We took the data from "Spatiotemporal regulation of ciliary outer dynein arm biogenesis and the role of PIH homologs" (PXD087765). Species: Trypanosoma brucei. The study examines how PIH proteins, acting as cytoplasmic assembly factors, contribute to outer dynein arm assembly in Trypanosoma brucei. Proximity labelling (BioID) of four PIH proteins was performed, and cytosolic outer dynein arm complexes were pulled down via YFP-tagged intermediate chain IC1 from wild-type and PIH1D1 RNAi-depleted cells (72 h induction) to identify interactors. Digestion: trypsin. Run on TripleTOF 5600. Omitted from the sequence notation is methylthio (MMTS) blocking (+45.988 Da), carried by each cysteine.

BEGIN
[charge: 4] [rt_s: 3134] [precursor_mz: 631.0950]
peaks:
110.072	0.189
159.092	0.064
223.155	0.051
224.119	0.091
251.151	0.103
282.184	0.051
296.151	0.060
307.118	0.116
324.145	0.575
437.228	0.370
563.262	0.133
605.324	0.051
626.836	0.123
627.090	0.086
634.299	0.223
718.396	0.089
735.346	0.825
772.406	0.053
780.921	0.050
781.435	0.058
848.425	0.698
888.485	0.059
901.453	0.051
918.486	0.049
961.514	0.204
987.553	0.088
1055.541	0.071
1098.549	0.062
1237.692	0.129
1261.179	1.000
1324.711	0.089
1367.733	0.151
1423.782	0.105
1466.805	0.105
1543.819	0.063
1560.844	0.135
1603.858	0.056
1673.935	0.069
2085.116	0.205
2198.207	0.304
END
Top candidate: WHLPALAEHVIGVHLLTAMQER
Chance of being right: 0.99
Mods: none | Precursor mass error: +3.4 ppm | Source protein: Carbamoyl phosphate synthase arginine-specific large chain (Tb05.6E7.720, Q57U86) | Protein's organism: Trypanosoma brucei | Precursor neutral mass: 2520.351 Da
Assignments: 110.072 (immonium H), 159.092 (immonium W), 223.155 (internal HL-CO), 251.151 (internal HL), 282.184 (internal LPA), 296.151 (a2), 324.145 (b2), 437.228 (b3), 563.262 (y4), 605.324 (b5), 626.836 (precursor-NH3^4), 627.090 (precursor-NH3^4 M+1), 634.299 (y5), 718.396 (b6), 735.346 (y6), 780.921 (b14^2), 781.435 (b14^2 M+1), 848.425 (y7), 918.486 (b8), 961.514 (y8), 1055.541 (b9), 1098.549 (y9), 1261.179 (precursor^2), 1324.711 (b12), 1367.733 (y12), 1423.782 (b13), 1466.805 (y13), 1560.844 (b14), 1603.858 (y14), 1673.935 (b15), 2085.116 (y19), 2198.207 (y20)